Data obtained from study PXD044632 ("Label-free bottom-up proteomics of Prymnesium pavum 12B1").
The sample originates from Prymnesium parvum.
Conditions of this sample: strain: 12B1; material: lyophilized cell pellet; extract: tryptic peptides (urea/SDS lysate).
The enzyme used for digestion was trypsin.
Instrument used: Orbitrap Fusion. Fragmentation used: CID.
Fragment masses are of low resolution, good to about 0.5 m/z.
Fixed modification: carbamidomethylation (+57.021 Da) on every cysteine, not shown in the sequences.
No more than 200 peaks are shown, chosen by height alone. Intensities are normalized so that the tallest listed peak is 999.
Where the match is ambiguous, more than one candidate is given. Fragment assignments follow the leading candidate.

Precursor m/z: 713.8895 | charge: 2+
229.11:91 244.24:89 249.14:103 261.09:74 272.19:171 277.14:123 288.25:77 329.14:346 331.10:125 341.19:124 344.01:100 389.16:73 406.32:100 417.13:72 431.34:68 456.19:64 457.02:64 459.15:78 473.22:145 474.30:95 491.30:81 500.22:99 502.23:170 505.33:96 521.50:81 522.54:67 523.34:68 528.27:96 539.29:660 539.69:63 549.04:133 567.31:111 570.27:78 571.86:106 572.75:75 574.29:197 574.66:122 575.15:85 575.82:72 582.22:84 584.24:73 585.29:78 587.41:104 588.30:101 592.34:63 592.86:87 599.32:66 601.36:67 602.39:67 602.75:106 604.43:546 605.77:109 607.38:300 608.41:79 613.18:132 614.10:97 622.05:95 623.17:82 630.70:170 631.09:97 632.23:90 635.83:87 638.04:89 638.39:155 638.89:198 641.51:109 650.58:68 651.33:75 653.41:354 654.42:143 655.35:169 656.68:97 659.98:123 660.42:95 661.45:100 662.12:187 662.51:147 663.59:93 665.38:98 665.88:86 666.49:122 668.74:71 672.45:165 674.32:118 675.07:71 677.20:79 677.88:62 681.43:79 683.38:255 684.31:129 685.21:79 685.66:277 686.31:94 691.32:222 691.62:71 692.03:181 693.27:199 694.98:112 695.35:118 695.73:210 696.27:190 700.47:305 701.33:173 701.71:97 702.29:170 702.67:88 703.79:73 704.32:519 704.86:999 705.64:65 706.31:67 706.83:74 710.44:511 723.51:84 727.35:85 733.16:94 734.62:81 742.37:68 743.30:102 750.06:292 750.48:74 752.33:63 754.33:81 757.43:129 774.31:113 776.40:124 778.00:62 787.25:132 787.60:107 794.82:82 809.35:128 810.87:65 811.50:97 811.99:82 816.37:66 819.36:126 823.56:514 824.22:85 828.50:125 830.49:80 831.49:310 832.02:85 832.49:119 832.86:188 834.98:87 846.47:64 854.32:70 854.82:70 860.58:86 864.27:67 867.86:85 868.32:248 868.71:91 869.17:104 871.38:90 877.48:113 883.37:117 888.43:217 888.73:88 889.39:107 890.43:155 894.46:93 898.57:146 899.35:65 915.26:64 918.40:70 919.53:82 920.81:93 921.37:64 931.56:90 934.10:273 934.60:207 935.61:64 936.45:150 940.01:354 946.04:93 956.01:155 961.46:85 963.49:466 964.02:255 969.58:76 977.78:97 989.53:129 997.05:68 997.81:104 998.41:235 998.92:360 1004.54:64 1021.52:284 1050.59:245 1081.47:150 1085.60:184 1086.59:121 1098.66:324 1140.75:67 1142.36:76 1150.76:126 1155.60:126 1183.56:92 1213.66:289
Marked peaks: 272.19: y2 +PR, 329.14: y3 +G, 539.29: y5 +PL, 653.41: y6 +N, 710.44: y7 +G, 823.56: y8 +L, 1050.59: y10 +NL, 1213.66: y11 +Y, 607.38: y11++, 491.30: b4, 604.43: b5 +L, 888.43: b8 +LGN, 1098.66: b10 +PL, 1155.60: b11 +G, 473.22: b4-H2O, 587.41: b5-NH3, 757.43: b7-NH3, 704.86: p-H2O++, 654.42: y6 isotope
Top hit: NVYNLLGNPLGPR (confident)
Mods: none; Matched intensity: 22%; Bond coverage: 9 of 12; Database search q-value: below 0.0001; Observed mass: 1425.764 Da